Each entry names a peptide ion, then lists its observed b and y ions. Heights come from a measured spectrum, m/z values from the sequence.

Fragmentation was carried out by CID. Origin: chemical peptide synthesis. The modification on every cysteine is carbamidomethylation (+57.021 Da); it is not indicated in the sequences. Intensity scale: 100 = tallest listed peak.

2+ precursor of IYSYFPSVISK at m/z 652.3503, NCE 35
234.145 5 y2
277.155 30 b2
347.229 4 y3
364.187 11 b3
389.229 1 y7(2+)
446.297 1 y4
514.277 3 y9(2+)
527.250 3 b4
533.329 3 y5
595.808 8 y10(2+)
630.382 60 y6
674.318 12 b5
777.451 42 y7
940.514 19 y8
957.472 2 b8
1027.546 100 y9
1070.556 2 b9
1190.609 4 y10

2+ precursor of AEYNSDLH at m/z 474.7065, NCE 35
156.077 4 y1
201.087 37 b2
269.161 13 y2
364.150 9 b3
374.667 20 y6(2+)
384.188 5 y3
439.188 3 y7(2+)
565.225 2 b5
585.263 23 y5
680.252 6 b6
748.326 100 y6

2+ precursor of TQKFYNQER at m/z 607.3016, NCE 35
175.119 1 y1
230.114 19 b2
304.162 3 y2
358.208 7 b3
432.220 5 y3
492.749 87 y7(2+)
505.277 25 b4
546.263 16 y4
556.778 5 y8(2+)
668.340 5 b5
709.326 61 y5
782.383 2 b6
856.395 100 y6
910.442 1 b7
984.490 52 y7
1039.484 4 b8

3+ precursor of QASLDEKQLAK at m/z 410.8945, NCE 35
331.234 3 y3
358.719 100 y6(2+)
416.232 19 y7(2+)
472.774 9 y8(2+)
515.246 9 b5
516.290 34 y9(2+)
542.785 3 b10(2+)

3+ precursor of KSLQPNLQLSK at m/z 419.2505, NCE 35
147.113 3 y1
216.134 2 b2
229.142 22 b4(2+)
234.145 11 y2
238.147 1 y4(2+)
277.668 1 b5(2+)
294.689 6 y5(2+)
329.218 7 b3
334.690 17 b6(2+)
347.229 22 y3
391.232 17 b7(2+)
400.237 100 y7(2+)
455.261 8 b8(2+)
457.277 40 b4
464.267 3 y8(2+)
475.287 22 y4
511.803 12 b9(2+)
554.330 8 b5
555.319 8 b10(2+)
564.325 2 y10(2+)
588.372 19 y5
668.373 7 b6
702.414 2 y6
781.457 2 b7
799.467 8 y7

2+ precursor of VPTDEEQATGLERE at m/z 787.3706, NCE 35
298.176 1 b3
304.162 5 y2
413.203 6 b4
433.204 9 y3
542.246 6 b5
546.288 6 y4
603.310 34 y5
638.786 2 y11(2+)
671.288 10 b6
689.310 4 y12(2+)
704.357 37 y6
713.844 24 b13(2+)
737.836 100 y13(2+)
775.394 21 y7
799.347 4 b7
870.384 6 b8
903.453 25 y8
971.432 3 b9
1028.453 1 b10
1032.496 21 y9
1141.537 3 b11
1161.538 15 y10
1270.580 3 b12
1276.565 12 y11
1377.613 17 y12
1474.666 2 y13